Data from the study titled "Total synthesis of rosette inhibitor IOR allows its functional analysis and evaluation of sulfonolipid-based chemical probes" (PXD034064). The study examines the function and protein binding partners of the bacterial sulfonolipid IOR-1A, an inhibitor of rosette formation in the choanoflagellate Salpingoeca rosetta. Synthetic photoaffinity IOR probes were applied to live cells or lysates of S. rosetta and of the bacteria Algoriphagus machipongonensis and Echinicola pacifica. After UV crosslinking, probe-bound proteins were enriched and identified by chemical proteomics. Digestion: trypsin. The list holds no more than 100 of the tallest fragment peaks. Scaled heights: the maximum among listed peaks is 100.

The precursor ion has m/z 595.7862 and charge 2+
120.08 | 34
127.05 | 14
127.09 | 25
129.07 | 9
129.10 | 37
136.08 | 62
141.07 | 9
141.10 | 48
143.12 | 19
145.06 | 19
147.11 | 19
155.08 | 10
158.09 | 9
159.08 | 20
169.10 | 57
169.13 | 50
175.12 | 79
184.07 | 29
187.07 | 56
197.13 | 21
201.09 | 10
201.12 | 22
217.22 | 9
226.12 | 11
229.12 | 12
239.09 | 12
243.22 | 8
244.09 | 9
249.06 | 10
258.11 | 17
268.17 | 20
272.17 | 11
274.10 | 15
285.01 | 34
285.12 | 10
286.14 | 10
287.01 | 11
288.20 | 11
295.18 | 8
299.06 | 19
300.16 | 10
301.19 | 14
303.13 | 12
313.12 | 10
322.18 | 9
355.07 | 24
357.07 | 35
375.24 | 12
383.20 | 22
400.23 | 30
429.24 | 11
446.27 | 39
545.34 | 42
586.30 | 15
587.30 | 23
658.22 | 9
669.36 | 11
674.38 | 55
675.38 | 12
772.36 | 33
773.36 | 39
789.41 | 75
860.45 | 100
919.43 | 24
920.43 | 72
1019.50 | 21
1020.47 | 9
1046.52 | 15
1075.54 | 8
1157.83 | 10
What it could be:
- GSGEADEVASLR (99%)
Modifications: none
Formula: C47H79N15O21
Theoretical neutral mass: 1189.5575 Da
Explained intensity: 33%
Bonds covered: 9 of 11
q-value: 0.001
From protein: Poly [ADP-ribose] polymerase (PTSG_09169, F2UMX5)
Residues: 47-58
Organism: Salpingoeca rosetta
Precursor neutral mass: 1189.558 Da
Order not shown by the fragments: G1-S2, G3-E4
Fragment ions: y1 = 175.12, y2 = 288.20, y3 = 375.24, y4 = 446.27, y5 = 545.34, y6 = 674.38, y7 = 789.41, y8 = 860.45, y10 = 1046.52, b2 = 145.06, y1-NH3 = 158.09, y4-NH3 = 429.24, b2-H2O = 127.05, b3-H2O = 184.07, b4-H2O = 313.12, internal GEA = 258.11, internal SGE = 274.10, internal EVA = 300.16